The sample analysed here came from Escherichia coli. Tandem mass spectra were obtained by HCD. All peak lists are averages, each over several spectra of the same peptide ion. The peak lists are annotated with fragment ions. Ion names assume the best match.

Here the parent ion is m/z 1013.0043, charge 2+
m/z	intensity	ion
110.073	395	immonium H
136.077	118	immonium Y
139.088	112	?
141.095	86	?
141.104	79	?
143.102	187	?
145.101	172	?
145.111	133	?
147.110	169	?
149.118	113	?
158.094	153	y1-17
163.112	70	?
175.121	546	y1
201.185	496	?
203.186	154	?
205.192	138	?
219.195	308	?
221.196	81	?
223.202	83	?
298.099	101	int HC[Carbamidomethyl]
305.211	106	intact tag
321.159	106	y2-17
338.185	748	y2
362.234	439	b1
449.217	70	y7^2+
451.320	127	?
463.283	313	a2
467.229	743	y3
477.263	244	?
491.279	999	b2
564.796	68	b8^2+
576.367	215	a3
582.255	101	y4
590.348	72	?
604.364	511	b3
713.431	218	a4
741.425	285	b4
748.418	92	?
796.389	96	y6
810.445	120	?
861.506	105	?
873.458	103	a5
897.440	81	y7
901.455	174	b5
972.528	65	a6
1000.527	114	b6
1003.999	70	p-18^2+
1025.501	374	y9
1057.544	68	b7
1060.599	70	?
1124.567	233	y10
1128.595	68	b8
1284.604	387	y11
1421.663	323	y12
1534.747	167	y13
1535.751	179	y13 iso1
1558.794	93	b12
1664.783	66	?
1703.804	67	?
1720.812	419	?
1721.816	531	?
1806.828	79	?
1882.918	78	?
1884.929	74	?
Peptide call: [iTRAQ8plex]-GELHC[Carbamidomethyl]VGATTLDEYR (confidence 99%)
Formula: C79[13C]7H137N24[15N]O29S; Intensity explained: 66%; Bonds covered: 13 of 14; Taxon: Escherichia coli; Stretches of unproven order: T10-L11